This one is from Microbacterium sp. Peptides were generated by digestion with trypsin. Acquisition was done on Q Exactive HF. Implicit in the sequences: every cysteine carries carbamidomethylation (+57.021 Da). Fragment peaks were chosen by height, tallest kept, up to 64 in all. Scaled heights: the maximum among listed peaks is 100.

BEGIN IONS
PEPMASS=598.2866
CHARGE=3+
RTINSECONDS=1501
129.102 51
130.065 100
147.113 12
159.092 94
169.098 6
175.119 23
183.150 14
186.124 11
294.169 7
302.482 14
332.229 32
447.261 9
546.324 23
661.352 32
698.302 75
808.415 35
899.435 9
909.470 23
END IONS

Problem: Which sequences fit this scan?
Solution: RHMGTDWTFDVDGKK
Conf.: secure

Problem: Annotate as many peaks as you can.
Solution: imm. W = 159.092, b6 = 698.302, y1-H2O = 129.102, y7 = 808.415, y3 = 332.229, y6 = 661.352, y5 = 546.324, y8 = 909.470, y1 = 147.113, internal GK = 186.124, y4 = 447.261, b2 = 294.169

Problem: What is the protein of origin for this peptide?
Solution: Chaperone protein DnaK (dnaK_2, A0A4Y4B644, Microbacterium maritypicum), residues 71 to 85.

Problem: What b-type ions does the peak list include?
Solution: b2 and b6.

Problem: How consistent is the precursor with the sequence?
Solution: The expected m/z is 598.2860, making the error +1.0 ppm.

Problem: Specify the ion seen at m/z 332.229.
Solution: It is y3 at m/z 332.229: the last 3 residues (GKK), charge 1+.